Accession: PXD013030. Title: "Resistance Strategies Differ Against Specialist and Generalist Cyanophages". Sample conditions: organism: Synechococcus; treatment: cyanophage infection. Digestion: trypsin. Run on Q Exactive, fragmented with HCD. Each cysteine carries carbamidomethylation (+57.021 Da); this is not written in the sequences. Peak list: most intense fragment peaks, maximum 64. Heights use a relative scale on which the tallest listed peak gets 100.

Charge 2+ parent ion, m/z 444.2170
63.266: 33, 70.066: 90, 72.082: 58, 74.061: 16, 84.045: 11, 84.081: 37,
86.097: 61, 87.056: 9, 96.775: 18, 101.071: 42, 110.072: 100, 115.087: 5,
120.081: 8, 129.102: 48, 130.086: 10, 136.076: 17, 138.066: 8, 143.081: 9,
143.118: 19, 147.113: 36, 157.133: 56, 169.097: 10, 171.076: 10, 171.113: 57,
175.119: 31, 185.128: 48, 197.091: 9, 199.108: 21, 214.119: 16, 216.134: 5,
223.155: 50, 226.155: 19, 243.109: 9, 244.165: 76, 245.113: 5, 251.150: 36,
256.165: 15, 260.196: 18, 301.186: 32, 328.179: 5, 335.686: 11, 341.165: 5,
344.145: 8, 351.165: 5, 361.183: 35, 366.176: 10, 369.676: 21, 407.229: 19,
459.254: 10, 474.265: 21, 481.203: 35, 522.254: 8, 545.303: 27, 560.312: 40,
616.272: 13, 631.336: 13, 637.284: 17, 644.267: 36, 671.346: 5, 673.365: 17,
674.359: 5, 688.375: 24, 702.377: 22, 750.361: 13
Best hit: HIDDYPK [0.99]
Mods: none
Molecular formula: C40H58N10O13
Intensity explained: 47%
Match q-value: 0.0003
Residues the ladder does not order: none
Peaks accounted for: y1 = 147.113, y2 = 244.165, y3 = 407.229, y4 = 522.254, y5 = 637.284, y6 = 750.361, b2 = 251.150, b3 = 366.176, b4 = 481.203, b5 = 644.267, y1-H2O = 129.102, y1-NH3 = 130.086, y2-H2O = 226.155, a2 = 223.155, a5 = 616.272, internal-IDD = 344.145, immonium P = 70.066, immonium K-NH3 = 84.081, immonium L/I = 86.097, immonium H = 110.072, immonium Y = 136.076